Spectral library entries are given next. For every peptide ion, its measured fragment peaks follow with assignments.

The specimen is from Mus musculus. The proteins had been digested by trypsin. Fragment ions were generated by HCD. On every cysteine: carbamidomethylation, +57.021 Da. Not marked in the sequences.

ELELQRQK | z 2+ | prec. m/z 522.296
101.071 <82> [imm Q]
102.055 <259> [a1]
110.072 <156>
112.087 <59> [imm R-NH3]
113.071 <44>
115.087 <61>
120.081 <239>
129.102 <1000> [y1-H2O]
130.050 <43>
130.086 <369> [y1-NH3]
136.076 <173>
141.066 <43>
141.102 <42>
147.113 <370> [y1]
148.076 <47>
157.097 <206>
157.108 <51>
167.056 <42>
186.124 <65>
193.097 <213>
197.129 <278>
201.123 <84>
204.135 <68>
209.092 <62>
215.139 <478> [a2]
225.123 <133> [b2-H2O]
226.119 <182>
233.165 <53>
240.134 <61>
243.135 <87> [b2]
244.129 <56>
244.165 <118>
258.145 <57> [y2-NH3]
261.155 <89>
370.201 <61>
371.172 <53>
389.214 <77>
392.226 <45> [y6-H2O(2+)]
414.245 <47> [y3-NH3]
427.732 <65>
431.236 <51>
431.273 <85> [y3]
440.249 <133>
457.704 <63>
457.774 <48> [y7(2+)]
458.205 <65>
476.242 <539>
486.267 <55>
504.751 <61>
513.288 <71> [precursor-H2O(2+)]
542.302 <69> [y4-NH3]
544.320 <52>
559.330 <132> [y4]
602.309 <57>
614.325 <57>
623.315 <67>
672.331 <42>
672.416 <214> [y5]
722.368 <43>
740.443 <88>
784.431 <46> [y6-NH3]
801.458 <251> [y6]
809.378 <138>
896.526 <46> [y7-H2O]
P(correct): 99%

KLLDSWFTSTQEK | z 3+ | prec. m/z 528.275
101.071 <54> [imm Q]
102.055 <69> [imm E]
103.055 <52>
104.053 <30>
110.072 <140>
120.081 <1000> [imm F]
129.102 <397> [y1-H2O]
130.065 <192>
130.087 <107> [y1-NH3]
132.081 <52>
136.076 <139>
147.113 <182> [y1]
155.082 <82>
159.092 <422> [imm W]
161.092 <39> [int. TS-CO]
169.134 <65> [b3-H2O(2+)]
171.076 <46> [int. TS-H2O]
171.113 <34>
173.092 <32>
173.129 <120>
176.107 <46>
183.077 <42>
187.087 <62>
189.087 <34> [int. TS]
197.165 <52>
199.181 <60> [int. LL-CO]
201.124 <41> [int. LD-CO]
212.103 <50> [int. TQ-H2O]
217.135 <48>
221.129 <45>
227.176 <30> [int. LL]
229.118 <48> [int. LD]
230.114 <63> [int. TQ]
232.112 <36>
235.108 <79>
240.134 <42>
242.186 <35> [b2]
244.112 <110>
258.108 <51> [int. QE]
258.145 <97> [y2-H2O]
276.156 <70> [y2]
316.151 <30> [int. LDS]
337.260 <37> [b3-H2O]
355.271 <51> [b3]
358.210 <45>
359.156 <36> [int. TQE]
386.203 <67> [y3-H2O]
387.188 <79> [y3-NH3]
404.214 <42> [y3]
424.292 <34>
470.298 <51> [b4]
501.311 <64>
505.261 <120> [y4]
557.328 <45> [b5]
592.294 <211> [y5]
658.420 <40>
693.342 <276> [y6]
715.413 <53> [a6]
725.395 <42> [b6-H2O]
743.409 <117> [b6]
757.492 <42>
822.398 <60> [y7-H2O]
840.408 <69> [y7]
904.556 <31>
P(correct): 99%